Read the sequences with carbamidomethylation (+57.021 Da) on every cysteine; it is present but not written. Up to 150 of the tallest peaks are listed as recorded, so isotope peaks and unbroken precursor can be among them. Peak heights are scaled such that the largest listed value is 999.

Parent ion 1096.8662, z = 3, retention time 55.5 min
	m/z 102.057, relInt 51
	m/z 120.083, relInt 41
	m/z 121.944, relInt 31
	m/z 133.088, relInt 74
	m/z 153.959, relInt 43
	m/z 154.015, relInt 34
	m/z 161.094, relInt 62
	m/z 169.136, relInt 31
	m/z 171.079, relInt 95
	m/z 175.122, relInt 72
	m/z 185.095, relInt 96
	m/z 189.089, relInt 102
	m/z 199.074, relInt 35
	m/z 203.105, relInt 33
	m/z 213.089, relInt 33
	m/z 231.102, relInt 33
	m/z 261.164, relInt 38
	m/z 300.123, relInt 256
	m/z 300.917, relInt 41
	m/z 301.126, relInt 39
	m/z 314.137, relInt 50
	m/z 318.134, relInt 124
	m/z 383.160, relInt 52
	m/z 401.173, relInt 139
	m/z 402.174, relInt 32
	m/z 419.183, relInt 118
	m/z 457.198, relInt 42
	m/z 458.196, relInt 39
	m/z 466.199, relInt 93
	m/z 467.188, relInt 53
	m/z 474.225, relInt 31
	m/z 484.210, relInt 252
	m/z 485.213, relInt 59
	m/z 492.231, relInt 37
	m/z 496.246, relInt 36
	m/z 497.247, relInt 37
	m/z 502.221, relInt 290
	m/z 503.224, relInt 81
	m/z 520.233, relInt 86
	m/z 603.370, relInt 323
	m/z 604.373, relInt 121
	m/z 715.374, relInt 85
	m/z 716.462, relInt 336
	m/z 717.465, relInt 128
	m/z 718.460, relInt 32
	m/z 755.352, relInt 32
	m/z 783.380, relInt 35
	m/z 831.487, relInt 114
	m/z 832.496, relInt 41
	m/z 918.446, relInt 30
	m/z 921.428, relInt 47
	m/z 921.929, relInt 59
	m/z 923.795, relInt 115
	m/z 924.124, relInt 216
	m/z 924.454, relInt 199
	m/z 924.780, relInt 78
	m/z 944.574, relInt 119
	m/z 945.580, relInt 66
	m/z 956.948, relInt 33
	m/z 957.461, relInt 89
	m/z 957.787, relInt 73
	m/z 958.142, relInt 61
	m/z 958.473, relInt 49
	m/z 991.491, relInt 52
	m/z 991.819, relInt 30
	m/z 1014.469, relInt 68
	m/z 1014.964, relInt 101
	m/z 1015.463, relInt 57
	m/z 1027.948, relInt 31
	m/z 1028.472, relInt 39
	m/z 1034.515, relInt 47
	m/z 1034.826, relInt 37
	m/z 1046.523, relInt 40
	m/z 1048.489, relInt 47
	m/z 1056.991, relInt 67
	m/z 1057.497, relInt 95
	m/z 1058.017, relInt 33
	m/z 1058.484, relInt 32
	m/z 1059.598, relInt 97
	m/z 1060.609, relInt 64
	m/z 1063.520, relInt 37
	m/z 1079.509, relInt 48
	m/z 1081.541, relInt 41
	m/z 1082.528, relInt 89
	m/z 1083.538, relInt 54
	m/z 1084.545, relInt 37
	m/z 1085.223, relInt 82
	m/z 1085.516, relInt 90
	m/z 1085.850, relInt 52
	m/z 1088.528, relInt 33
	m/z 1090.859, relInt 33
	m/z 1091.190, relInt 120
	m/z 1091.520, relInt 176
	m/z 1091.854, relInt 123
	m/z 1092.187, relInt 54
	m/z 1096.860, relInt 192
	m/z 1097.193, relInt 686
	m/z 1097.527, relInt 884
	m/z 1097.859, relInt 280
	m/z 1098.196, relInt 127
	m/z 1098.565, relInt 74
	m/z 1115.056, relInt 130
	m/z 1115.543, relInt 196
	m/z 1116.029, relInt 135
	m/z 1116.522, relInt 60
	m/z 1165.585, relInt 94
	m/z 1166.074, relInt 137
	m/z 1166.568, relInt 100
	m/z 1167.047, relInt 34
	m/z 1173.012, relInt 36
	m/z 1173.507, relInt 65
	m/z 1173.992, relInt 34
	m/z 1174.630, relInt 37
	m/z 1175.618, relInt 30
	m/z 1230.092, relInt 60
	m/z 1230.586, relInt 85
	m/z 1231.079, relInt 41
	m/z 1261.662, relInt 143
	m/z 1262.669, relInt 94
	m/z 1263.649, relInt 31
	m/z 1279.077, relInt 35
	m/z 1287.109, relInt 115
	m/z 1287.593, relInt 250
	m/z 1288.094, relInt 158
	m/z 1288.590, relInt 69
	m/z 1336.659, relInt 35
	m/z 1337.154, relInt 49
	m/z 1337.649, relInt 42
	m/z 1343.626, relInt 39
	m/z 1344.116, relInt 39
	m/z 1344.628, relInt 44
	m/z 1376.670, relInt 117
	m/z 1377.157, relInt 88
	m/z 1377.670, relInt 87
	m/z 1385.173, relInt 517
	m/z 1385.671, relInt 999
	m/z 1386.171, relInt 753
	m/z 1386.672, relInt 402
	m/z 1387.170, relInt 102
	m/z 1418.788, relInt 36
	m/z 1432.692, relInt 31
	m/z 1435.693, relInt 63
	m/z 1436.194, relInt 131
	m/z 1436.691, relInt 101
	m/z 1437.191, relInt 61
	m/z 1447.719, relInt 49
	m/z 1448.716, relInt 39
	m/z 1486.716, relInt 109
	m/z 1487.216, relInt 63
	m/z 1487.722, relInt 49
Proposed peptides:
* TSETTPVNETPRHDFEADSDDLDIPAFLR, probability 99%
Modified residues: none | Molecular formula: C141H214N38O53 | Bond coverage: 20 of 28 | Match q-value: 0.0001 | Measured neutral mass: 3287.577 Da
Assigned peaks:
imm. E: 102.057
imm. F: 120.083
a2: 161.094
b2-18: 171.079
y1: 175.122
b2: 189.089
b3-18: 300.123
b3-18 isotope: 301.126
b3: 318.134
b4-18: 401.173
b4-18 isotope: 402.174
b4: 419.183
b5-18: 502.221
b5-18 isotope: 503.224
b5: 520.233
y5: 603.370
y5 isotope: 604.373
y13-18^2: 715.374
y6: 716.462
y6 isotope: 717.465
b14^2: 783.380
y7: 831.487
y7 isotope: 832.496
b16^2: 921.428
b16^2 isotope: 921.929
y8: 944.574
y8 isotope: 945.580
b17^2: 956.948
b18^2: 1014.469
b18^2 isotope: 1014.964
b18^2 2nd isotope: 1015.463
y18-17^2: 1058.017
y9: 1059.598
y9 isotope: 1060.609
precursor-18^3: 1090.859
precursor-17^3: 1091.190
precursor-17^3 isotope: 1091.520
precursor-17^3 2nd isotope: 1091.854
precursor-17^3 3rd isotope: 1092.187
precursor^3: 1096.860
precursor^3 isotope: 1097.193
precursor^3 2nd isotope: 1097.527
precursor^3 3rd isotope: 1097.859
y19^2: 1115.056
y20^2: 1165.585
b21^2: 1173.012
b21^2 isotope: 1173.507
y10: 1174.630
y21^2: 1230.092
y21^2 isotope: 1230.586
y21^2 2nd isotope: 1231.079
y11: 1261.662
y11 isotope: 1262.669
y22^2: 1287.109
y23^2: 1336.659
y23^2 isotope: 1337.154
y23^2 2nd isotope: 1337.649
b24^2: 1343.626
y12: 1376.670
y12 isotope: 1377.670
y24^2: 1385.173
y24^2 isotope: 1385.671
y24^2 2nd isotope: 1386.171
y24^2 3rd isotope: 1386.672
b13-18: 1432.692
y25^2: 1435.693
y25^2 isotope: 1436.194
y25^2 2nd isotope: 1436.691
y25^2 3rd isotope: 1437.191
y13: 1447.719
y13 isotope: 1448.716

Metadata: Experimental condition: material: bacterial cells; medium: meat simulation medium; time: exponential growth phase. The sample was digested using trypsin. The instrument in this experiment was Q Exactive HF-X; ions were fragmented by HCD.